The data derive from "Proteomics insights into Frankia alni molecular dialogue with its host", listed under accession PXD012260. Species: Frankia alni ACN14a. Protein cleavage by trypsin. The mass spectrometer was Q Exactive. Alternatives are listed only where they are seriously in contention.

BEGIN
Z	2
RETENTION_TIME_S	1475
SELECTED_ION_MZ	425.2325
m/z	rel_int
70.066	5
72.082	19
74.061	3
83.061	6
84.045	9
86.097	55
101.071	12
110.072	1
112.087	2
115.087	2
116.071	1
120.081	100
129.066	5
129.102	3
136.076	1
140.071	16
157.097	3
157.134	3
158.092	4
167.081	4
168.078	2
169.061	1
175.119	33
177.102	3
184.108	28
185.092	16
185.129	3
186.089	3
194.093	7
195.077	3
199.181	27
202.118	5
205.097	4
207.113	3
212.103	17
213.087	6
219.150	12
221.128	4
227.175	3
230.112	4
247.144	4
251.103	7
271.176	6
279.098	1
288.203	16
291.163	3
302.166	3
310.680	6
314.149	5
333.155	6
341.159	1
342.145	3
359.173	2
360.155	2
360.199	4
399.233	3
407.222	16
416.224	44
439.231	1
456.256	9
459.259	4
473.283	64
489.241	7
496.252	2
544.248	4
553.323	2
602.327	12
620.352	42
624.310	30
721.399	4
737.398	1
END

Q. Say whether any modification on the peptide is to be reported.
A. No, none.

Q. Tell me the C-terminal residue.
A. Arginine, i.e. R.

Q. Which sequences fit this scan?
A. QTFGQIR
Certainty: secure, 99%
Other possibilities: none found

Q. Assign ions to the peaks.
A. 74.061 immonium T, 84.045 immonium Q-17, 86.097 immonium L/I, 101.071 a1, 112.087 immonium R-17, 120.081 immonium F, 158.092 y1-17, 175.119 y1, 177.102 internal-FG-28, 186.089 internal-GQ, 202.118 a2, 205.097 internal-FG, 212.103 b2-18, 213.087 b2-17, 230.112 b2, 271.176 y2-17, 288.203 y2, 302.166 y5-17^2+, 310.680 y5^2+, 333.155 internal-FGQ, 359.173 b3-18, 360.155 b3-17, 399.233 y3-17, 416.224 parent-18^2+, 456.256 y4-17, 473.283 y4, 544.248 b5-18, 620.352 y5, 721.399 y6

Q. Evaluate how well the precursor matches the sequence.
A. Theoretical m/z 425.2325; mass error 0.0 ppm.

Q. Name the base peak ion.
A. The ion observed at m/z 120.081 is immonium F. It represents the immonium ion of phenylalanine.